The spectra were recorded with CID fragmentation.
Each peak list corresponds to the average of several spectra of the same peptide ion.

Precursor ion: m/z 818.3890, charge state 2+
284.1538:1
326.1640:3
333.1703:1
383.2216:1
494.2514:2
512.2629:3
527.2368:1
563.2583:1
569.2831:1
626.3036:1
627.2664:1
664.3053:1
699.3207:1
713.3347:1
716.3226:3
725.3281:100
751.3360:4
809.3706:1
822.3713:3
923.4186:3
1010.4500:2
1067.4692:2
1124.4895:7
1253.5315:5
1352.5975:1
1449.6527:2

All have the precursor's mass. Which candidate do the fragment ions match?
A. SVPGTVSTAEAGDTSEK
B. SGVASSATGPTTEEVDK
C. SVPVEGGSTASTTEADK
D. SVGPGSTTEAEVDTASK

Choose C, SVPVEGGSTASTTEADK. b and y ions matched: 4 for A, 0 for B, 20 for C and 2 for D.

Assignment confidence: near certain
What each peak is: 284.1538 (b(3)+), 326.1640 (internal PVE), 333.1703 (y(3)+), 383.2216 (b(4)+), 494.2514 (b(5)-H2O+), 512.2629 (b(5)+), 527.2368 (internal PVEGGS), 563.2583 (y(5)+), 569.2831 (b(6)+), 626.3036 (b(7)+), 627.2664 (y(13)++), 664.3053 (y(6)+), 713.3347 (b(8)+), 716.3226 (y(15)-H2O++), 725.3281 (y(15)++), 751.3360 (y(7)+), 809.3706 (p-H2O++), 822.3713 (y(8)+), 923.4186 (y(9)+), 1010.4500 (y(10)+), 1067.4692 (y(11)+), 1124.4895 (y(12)+), 1253.5315 (y(13)+), 1352.5975 (y(14)+), 1449.6527 (y(15)+)